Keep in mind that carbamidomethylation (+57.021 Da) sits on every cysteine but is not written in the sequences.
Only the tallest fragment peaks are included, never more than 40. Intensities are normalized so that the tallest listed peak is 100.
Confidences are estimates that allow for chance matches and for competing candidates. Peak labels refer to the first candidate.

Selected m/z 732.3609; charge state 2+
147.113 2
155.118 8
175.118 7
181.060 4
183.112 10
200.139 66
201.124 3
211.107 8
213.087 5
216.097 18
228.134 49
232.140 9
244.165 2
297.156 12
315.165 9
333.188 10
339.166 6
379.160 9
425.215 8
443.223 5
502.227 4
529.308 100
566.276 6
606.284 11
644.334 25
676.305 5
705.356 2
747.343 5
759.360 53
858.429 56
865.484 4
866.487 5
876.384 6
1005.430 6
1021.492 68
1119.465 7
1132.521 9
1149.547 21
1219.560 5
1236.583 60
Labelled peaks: 175.118 [y1], 232.140 [y2], 333.188 [y3], 529.308 [y5], 644.334 [y6], 759.360 [y7], 858.429 [y8], 1021.492 [y9], 1149.547 [y10], 1236.583 [y11], 228.134 [b2], 315.165 [b3], 443.223 [b4], 606.284 [b5], 705.356 [b6], 1132.521 [y10-NH3], 566.276 [y10-H2O++], 1219.560 [y11-NH3], 211.107 [b2-NH3], 297.156 [b3-H2O], 425.215 [b4-H2O], 200.139 [a2], 183.112 [internal LS-H2O], 201.124 [internal LS], 213.087 [internal DP], 216.097 [internal SQ], 379.160 [internal SQY]
Sequence: NLSQYVDDPVTGR
Certainty: 99%
Modifications: none | Elemental formula: C62H98N18O23 | Error: +1.4 ppm | Bond coverage: 10 of 12 | Source protein: Tumor protein p73 (TP73, O15350) | Protein positions: 221-233 | Measured neutral mass: 1462.707 Da | Order not fixed by the main ion series: N1-L2, P9-V10

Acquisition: Origin (species): Homo sapiens. Sample conditions: strain: HEK293T; material: virus-like particles; genotype: GAG-unrelated bait (control). Peptides were fragmented with HCD.